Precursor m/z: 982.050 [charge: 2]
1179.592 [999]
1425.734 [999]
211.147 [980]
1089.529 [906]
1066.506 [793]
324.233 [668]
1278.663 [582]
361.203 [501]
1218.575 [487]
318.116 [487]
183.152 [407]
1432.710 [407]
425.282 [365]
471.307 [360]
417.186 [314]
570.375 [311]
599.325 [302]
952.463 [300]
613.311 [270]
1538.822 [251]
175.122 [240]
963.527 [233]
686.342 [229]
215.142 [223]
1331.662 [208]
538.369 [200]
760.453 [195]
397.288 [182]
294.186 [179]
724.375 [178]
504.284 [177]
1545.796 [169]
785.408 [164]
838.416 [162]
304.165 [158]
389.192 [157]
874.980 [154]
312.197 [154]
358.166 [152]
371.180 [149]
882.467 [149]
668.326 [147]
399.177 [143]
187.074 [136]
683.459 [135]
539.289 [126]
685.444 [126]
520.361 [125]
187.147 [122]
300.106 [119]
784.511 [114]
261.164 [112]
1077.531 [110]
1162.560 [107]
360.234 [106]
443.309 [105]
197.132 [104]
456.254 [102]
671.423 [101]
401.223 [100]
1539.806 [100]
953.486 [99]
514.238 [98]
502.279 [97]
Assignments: {"175.122": "y1 +R", "304.165": "y2 +E", "504.284": "y4 +TV", "724.375": "y6 +GY", "838.416": "y7 +N", "952.463": "y8 +N", "1066.506": "y9 +N", "1179.592": "y10 +I", "1278.663": "y11 +V", "1425.734": "y12 +F", "1538.822": "y13 +I", "874.980": "y15^2+ +PL", "215.142": "b2 +LT", "312.197": "b3 +P", "425.282": "b4 +L", "538.369": "b5 +I", "685.444": "b6 +F", "784.511": "b7 +V", "1162.560": "y10-NH3", "197.132": "b2-H2O", "294.186": "b3-H2O", "520.361": "b5-H2O", "187.147": "a2", "397.288": "a4", "324.233": "internal-PLI", "360.234": "internal-IFV", "471.307": "internal-PLIF", "570.375": "internal-PLIFV", "683.459": "internal-PLIFVI"}
Top hit: LTPLIFVINNNGYTVER (prob. 99%)
Chemical formula: C90H143N23O26
Bonds covered: 13 of 16
Measured neutral mass: 1962.085 Da
Residues the ladder does not order: L1-T2, G12-Y13, T14-V15

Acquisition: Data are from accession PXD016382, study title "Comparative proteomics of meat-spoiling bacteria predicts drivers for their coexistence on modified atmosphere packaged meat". Sample conditions: material: bacterial cells; medium: meat simulation medium; time: exponential growth phase. Digested with trypsin. Which instrument and fragmentation? Q Exactive HF-X and HCD.